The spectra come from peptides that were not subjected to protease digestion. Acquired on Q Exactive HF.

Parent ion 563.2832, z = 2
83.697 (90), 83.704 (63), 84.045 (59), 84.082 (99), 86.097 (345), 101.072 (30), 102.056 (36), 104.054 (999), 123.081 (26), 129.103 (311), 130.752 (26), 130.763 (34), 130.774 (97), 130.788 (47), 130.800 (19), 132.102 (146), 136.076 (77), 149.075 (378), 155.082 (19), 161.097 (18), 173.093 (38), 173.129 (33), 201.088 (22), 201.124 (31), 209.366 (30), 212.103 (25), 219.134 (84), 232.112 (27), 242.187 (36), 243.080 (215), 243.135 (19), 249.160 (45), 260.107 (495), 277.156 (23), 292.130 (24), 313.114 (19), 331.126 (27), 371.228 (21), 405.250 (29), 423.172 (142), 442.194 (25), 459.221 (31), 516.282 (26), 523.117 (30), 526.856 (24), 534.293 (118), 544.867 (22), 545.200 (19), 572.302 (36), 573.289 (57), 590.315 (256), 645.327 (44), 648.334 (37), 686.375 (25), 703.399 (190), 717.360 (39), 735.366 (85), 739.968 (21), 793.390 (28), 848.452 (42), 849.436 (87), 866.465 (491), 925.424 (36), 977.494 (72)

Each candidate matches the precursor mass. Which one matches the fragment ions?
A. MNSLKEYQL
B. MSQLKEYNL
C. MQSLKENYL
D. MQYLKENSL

Choose D, MQYLKENSL.

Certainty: confident
Labelled peaks:
ion	m/z
M immonium	104.05
b2	260.11
y7	866.47
L/I immonium	86.10
y5	590.32
b2-NH3	243.08
y6	703.40
y1	132.10
b3	423.17
YLKE internal	534.29
K-NH3 immonium	84.08
y7-NH3	849.44
y2	219.13
Y immonium	136.08
y8-NH3	977.49
E-H2O immonium	84.05
y5-NH3	573.29
YL-CO internal	249.16
y7-H2O	848.45
LK internal	242.19
y5-H2O	572.30
E immonium	102.06
y2-H2O	201.12
KENS internal	459.22
Q immonium	101.07
YLK internal	405.25
b6	793.39
a2	232.11
ENS internal	331.13
y6-NH3	686.38
QY internal	292.13
YL internal	277.16
LKE internal	371.23
ENS-H2O internal	313.11